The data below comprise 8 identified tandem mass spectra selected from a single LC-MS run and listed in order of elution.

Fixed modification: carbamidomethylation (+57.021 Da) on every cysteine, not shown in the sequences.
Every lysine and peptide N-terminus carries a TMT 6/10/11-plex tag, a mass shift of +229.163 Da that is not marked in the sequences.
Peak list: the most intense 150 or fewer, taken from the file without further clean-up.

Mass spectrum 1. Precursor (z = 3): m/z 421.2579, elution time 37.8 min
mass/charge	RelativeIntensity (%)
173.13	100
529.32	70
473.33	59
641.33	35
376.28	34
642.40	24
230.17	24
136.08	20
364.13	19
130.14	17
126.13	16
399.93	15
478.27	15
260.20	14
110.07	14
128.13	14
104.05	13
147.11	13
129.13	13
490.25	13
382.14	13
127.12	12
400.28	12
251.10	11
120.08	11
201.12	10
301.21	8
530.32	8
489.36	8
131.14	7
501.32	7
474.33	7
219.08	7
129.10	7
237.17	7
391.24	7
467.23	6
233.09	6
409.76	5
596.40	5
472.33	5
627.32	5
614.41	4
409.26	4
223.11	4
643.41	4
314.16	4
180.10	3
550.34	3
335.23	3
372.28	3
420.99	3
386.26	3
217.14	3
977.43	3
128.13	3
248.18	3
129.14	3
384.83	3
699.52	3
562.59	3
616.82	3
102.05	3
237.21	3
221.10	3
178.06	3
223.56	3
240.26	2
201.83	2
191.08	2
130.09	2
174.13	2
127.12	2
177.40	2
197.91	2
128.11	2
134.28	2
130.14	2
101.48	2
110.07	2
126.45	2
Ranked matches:
1. AVEIM[+15.9949]PK (0.99)
PTMs: oxidation on M5
Peak labels:
mz,ion
102.05,immonium E
104.05,immonium M
126.13,tag reporter
127.12,tag reporter
127.12,tag reporter
128.13,tag reporter
128.13,tag reporter
129.13,tag reporter
129.14,tag reporter
130.14,tag reporter
130.14,tag reporter
131.14,tag reporter
230.17,cleaved tag
237.17,y2(2+)
301.21,b1
372.28,a2
376.28,y1
399.93,precursor-CH4SO(3+)
400.28,b2
473.33,y2
474.33,y2 13C
501.32,a3
529.32,b3
530.32,b3 13C
614.41,a4
642.40,b4
643.41,b4 13C

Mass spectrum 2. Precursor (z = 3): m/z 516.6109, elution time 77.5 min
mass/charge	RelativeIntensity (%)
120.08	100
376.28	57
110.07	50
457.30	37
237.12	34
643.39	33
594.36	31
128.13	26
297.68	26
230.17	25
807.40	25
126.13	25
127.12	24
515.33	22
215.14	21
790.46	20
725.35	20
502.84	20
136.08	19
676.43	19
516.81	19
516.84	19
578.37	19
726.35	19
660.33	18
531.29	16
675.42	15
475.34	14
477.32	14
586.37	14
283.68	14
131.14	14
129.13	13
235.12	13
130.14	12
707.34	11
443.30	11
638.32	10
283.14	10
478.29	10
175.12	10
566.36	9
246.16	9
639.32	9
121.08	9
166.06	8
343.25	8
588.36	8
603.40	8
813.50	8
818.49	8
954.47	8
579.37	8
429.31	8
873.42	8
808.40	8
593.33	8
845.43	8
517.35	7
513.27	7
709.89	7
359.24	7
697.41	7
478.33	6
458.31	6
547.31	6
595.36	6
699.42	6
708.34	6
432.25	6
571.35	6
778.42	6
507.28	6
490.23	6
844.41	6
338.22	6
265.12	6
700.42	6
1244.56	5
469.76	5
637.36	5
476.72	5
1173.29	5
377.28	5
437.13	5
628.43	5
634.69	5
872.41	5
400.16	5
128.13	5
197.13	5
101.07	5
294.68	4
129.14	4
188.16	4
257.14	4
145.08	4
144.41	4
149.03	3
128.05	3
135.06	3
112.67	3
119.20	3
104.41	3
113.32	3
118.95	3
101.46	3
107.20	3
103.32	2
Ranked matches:
1. LNHFFEGVEAR (0.99)
PTMs: only the fixed ones
Peak labels:
mz,ion
110.07,immonium H
120.08,immonium F
121.08,immonium F 13C
126.13,tag reporter
127.12,tag reporter
128.13,tag reporter
128.13,tag reporter
129.13,tag reporter
129.14,tag reporter
130.14,tag reporter
131.14,tag reporter
175.12,y1
230.17,cleaved tag
246.16,y2
297.68,b3(2+)
343.25,b1
429.31,a2
457.30,b2
513.27,y5-H2O
531.29,y5
566.36,a3
594.36,b3
595.36,b3 13C
660.33,y6
807.40,y7
808.40,y7 13C
954.47,y8

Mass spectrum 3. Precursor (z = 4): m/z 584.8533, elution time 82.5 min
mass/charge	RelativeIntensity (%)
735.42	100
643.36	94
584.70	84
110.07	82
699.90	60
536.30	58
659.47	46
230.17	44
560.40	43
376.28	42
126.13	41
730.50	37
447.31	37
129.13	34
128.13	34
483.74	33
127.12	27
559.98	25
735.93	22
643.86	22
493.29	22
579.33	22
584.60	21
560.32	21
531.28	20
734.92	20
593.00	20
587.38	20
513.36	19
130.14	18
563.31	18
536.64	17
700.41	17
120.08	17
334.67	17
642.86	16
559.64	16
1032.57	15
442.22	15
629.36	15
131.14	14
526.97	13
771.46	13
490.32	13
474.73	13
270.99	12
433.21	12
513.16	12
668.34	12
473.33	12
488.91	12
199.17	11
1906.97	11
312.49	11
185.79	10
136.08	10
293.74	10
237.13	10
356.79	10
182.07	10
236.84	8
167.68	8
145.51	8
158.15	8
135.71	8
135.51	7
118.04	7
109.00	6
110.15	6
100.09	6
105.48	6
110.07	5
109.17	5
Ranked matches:
1. KGPEDTAQLAHAVLAK (0.99)
PTMs: only the fixed ones
Peak labels:
mz,ion
110.07,immonium H
126.13,tag reporter
127.12,tag reporter
128.13,tag reporter
129.13,tag reporter
130.14,tag reporter
131.14,tag reporter
230.17,cleaved tag
376.28,y1
447.31,y2
493.29,b5(2+)
536.30,b11(3+)
536.64,b11(3+) 13C
559.98,b12(3+)
560.32,b12(3+) 13C
560.40,y3
579.33,b7(2+)
593.00,b13(3+)
643.36,b8(2+)
643.86,b8(2+) 13C
659.47,y4
699.90,b9(2+)
700.41,b9(2+) 13C
730.50,y5
735.42,b10(2+)
735.93,b10(2+) 13C

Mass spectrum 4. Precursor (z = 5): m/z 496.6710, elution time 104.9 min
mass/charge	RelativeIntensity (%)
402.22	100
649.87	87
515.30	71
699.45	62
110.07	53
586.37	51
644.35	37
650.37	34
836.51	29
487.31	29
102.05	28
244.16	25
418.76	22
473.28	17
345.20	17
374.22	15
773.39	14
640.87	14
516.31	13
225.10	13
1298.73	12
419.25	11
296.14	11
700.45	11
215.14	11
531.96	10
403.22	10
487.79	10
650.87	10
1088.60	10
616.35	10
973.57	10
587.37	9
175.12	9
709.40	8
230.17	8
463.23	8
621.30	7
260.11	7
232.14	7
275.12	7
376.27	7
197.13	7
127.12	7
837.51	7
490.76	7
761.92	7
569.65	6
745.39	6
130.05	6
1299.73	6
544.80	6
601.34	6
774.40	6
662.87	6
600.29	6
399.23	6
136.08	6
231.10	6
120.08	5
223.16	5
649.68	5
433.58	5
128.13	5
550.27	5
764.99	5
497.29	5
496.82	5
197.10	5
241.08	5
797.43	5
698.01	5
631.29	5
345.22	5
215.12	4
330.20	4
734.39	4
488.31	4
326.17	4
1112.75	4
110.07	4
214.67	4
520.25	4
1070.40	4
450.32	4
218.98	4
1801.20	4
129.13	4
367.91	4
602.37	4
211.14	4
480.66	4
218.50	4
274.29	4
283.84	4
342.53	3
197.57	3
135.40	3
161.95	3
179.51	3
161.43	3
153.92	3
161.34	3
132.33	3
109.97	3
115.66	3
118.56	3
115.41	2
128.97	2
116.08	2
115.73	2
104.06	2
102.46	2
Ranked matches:
1. DGIEELASHPLDHHLIQLGR (0.99)
PTMs: only the fixed ones
Peak labels:
mz,ion
102.05,immonium E
110.07,immonium H
127.12,tag reporter
128.13,tag reporter
129.13,tag reporter
175.12,y1
197.10,int. SH-CO
211.14,int. PL
215.12,y2-NH3
225.10,int. SH
230.17,cleaved tag
232.14,y2
275.12,int. HH
296.14,int. ASH
326.17,int. PLD
345.20,b1
345.22,y3
374.22,a2
402.22,b2
403.22,b2 13C
418.76,y7(2+)
433.58,y11(3+)
463.23,int. HPLD
473.28,y4
487.31,a3
488.31,a3 13C
515.30,b3
516.31,b3 13C
531.96,y14(3+)
544.80,y9(2+)
569.65,y15(3+)
586.37,y5
587.37,y5 13C
600.29,int. PLDHH
601.34,y10(2+)
616.35,a4
640.87,y11-H2O(2+)
644.35,b4
649.87,y11(2+)
650.37,y11(2+) 13C
650.87,y11(2+) 13C2
699.45,y6
700.45,y6 13C
709.40,y12-H2O(2+)
745.39,a5
761.92,y13(2+)
773.39,b5
797.43,y14(2+)
836.51,y7
837.51,y7 13C
973.57,y8
1088.60,y9
1298.73,y11
1299.73,y11 13C

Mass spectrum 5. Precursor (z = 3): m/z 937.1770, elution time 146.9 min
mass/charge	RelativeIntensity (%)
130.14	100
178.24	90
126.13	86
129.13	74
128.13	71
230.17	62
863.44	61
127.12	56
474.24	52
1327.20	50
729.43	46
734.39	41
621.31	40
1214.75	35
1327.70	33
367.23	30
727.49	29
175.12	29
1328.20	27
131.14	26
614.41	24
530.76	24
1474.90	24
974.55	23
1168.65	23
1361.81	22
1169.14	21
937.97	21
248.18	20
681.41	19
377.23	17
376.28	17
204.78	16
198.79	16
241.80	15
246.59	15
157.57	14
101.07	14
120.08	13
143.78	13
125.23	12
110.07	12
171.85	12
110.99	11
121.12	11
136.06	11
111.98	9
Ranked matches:
1. EDFLEQSEQLFGAKPVSLTGR (0.90)
PTMs: only the fixed ones
Peak labels:
mz,ion
101.07,immonium Q
120.08,immonium F
126.13,tag reporter
127.12,tag reporter
128.13,tag reporter
129.13,tag reporter
130.14,tag reporter
131.14,tag reporter
175.12,y1
230.17,cleaved tag
474.24,b2
621.31,b3
681.41,y11(2+)
729.43,y7
734.39,b4
863.44,b5
1168.65,y19(2+)
1169.14,y19(2+) 13C
1214.75,y10
1361.81,y11
1474.90,y12

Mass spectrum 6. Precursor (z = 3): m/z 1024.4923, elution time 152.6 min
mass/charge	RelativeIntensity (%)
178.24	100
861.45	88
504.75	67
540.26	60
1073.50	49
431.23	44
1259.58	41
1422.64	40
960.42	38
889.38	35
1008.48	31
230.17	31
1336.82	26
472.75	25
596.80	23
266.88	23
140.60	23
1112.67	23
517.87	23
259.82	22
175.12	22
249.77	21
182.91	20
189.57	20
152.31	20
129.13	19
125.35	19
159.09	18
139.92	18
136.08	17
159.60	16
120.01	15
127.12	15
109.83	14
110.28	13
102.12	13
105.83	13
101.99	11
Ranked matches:
1. STQDTVM[+15.9949]ALDALSAYWIASHTMEER (0.90)
PTMs: oxidation on M7
Peak labels:
mz,ion
127.12,tag reporter
129.13,tag reporter
136.08,immonium Y
159.09,immonium W
175.12,y1
230.17,cleaved tag
431.23,int. VM[+15.9949]AL
861.45,b6
889.38,y7
960.42,y8
1008.48,b7
1073.50,y9
1259.58,y10
1422.64,y11

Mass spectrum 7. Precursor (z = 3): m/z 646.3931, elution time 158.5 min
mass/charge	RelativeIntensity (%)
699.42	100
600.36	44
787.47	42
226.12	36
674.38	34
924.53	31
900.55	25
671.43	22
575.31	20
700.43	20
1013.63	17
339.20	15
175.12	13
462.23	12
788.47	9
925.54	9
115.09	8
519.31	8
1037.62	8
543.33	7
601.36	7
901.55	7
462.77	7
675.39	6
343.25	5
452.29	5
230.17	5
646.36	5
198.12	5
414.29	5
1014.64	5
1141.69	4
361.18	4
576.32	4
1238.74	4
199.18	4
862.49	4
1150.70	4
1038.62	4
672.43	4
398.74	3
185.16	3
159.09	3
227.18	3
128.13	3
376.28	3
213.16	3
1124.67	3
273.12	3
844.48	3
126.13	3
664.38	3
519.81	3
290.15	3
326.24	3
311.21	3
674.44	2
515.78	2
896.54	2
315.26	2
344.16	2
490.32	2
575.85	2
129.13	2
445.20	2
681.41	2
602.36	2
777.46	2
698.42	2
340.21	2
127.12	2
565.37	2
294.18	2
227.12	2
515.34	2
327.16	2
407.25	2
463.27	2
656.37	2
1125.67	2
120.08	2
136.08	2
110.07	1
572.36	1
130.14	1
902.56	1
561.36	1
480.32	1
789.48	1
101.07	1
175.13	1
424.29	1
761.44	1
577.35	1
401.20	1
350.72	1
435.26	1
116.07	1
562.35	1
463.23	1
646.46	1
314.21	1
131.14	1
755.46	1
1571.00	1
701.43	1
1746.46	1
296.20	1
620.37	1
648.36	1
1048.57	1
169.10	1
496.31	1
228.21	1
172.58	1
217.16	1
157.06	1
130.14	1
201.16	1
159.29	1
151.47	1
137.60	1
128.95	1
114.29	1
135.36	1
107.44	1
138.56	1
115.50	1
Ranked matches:
1. IAEGVPQLLIVLTADR (0.99)
PTMs: only the fixed ones
Peak labels:
mz,ion
101.07,immonium Q
126.13,tag reporter
127.12,tag reporter
128.13,tag reporter
129.13,tag reporter
130.14,tag reporter
130.14,tag reporter
131.14,tag reporter
175.12,y1
185.16,int. IV-CO
198.12,int. PQ-CO
199.18,int. LL-CO
213.16,int. IV
226.12,int. PQ
227.12,int. PQ 13C
227.18,int. LL
230.17,cleaved tag
273.12,y2-NH3
290.15,y2
296.20,int. VLT-H2O
314.21,int. VLT
315.26,a1
326.24,int. LIV
339.20,int. PQL
340.21,int. PQL 13C
343.25,b1
344.16,y3-NH3
361.18,y3
401.20,int. LTAD
414.29,b2
445.20,y4-NH3
452.29,int. PQLL
462.23,y4
463.23,y4 13C
515.34,a3
543.33,b3
565.37,int. PQLLI
572.36,a4
575.31,y5
576.32,y5 13C
600.36,b4
601.36,b4 13C
602.36,b4 13C2
656.37,y6-H2O
671.43,a5
672.43,a5 13C
674.38,y6
675.39,y6 13C
681.41,b5-H2O
699.42,b5
700.43,b5 13C
701.43,b5 13C2
787.47,y7
788.47,y7 13C
789.48,y7 13C2
896.54,a7
900.55,y8
901.55,y8 13C
902.56,y8 13C2
924.53,b7
925.54,b7 13C
1013.63,y9
1014.64,y9 13C
1037.62,b8
1038.62,b8 13C
1124.67,y10-NH3
1125.67,y10-NH3 13C
1141.69,y10
1150.70,b9
1238.74,y11

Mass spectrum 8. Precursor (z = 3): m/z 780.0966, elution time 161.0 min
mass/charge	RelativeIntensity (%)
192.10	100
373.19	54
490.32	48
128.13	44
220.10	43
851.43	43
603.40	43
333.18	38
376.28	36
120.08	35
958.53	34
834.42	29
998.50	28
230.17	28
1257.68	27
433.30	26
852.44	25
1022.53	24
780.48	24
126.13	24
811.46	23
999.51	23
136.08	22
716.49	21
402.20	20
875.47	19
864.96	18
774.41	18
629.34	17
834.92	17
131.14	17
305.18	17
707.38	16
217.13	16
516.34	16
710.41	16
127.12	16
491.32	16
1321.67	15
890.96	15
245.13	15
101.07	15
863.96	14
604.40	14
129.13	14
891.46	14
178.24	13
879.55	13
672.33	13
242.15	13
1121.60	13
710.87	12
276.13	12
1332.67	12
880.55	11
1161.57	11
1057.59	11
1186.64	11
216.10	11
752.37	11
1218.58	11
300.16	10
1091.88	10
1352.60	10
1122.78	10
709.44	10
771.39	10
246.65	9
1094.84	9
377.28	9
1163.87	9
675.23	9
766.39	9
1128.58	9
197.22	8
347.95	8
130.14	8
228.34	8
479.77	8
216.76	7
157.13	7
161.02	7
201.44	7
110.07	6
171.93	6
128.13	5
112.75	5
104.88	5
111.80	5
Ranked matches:
1. YEETVFYGLQYILNK (0.99)
PTMs: only the fixed ones
Peak labels:
mz,ion
101.07,immonium Q
120.08,immonium F
126.13,tag reporter
127.12,tag reporter
128.13,tag reporter
128.13,tag reporter
129.13,tag reporter
130.14,tag reporter
131.14,tag reporter
136.08,immonium Y
230.17,cleaved tag
376.28,y1
377.28,y1 13C
490.32,y2
491.32,y2 13C
603.40,y3
604.40,y3 13C
716.49,y4
752.37,b4
851.43,b5
852.44,b5 13C
879.55,y5
880.55,y5 13C
998.50,b6
999.51,b6 13C
1161.57,b7
1218.58,b8

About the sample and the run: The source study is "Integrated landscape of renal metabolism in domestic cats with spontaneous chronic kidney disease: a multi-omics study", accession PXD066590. Sample: Felis catus. The sample: material: kidney medulla. Proteins were digested with trypsin. The instrument was Orbitrap Fusion Lumos.